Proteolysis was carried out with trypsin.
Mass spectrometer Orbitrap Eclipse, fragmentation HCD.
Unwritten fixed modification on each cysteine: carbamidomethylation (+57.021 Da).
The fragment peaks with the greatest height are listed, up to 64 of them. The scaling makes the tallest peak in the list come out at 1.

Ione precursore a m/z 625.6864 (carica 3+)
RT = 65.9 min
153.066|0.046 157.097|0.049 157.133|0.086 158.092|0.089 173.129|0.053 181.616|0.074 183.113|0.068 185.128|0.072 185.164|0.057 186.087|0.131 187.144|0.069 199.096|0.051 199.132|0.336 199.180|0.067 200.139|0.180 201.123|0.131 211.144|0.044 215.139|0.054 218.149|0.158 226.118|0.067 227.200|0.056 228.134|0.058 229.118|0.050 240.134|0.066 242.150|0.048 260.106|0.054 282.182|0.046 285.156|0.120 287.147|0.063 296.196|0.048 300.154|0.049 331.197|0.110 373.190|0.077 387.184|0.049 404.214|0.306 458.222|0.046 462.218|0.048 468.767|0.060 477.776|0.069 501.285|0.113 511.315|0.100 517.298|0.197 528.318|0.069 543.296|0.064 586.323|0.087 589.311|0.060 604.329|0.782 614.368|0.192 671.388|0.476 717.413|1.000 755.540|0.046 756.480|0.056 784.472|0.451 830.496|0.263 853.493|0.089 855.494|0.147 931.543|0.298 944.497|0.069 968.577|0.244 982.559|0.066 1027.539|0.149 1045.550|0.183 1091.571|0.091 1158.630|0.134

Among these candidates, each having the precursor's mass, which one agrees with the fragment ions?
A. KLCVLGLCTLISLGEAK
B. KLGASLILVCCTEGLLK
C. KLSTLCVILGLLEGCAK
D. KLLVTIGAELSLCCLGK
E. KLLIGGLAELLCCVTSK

A.

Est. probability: 0.99
Labelled peaks:
- 187.144: internal TL-28
- 200.139: y2-18
- 201.123: y2-17
- 215.139: internal TL
- 218.149: y2
- 260.106: internal CV
- 300.154: internal LGE
- 373.190: internal LCV
- 387.184: y4-17
- 404.214: y4
- 501.285: b4
- 517.298: y5
- 586.323: y6-18
- 604.329: y6
- 614.368: b5
- 671.388: b6
- 717.413: y7
- 756.480: a7
- 784.472: b7
- 830.496: y8
- 931.543: y9
- 944.497: b8
- 1027.539: b9-18
- 1045.550: b9
- 1091.571: y10
- 1158.630: b10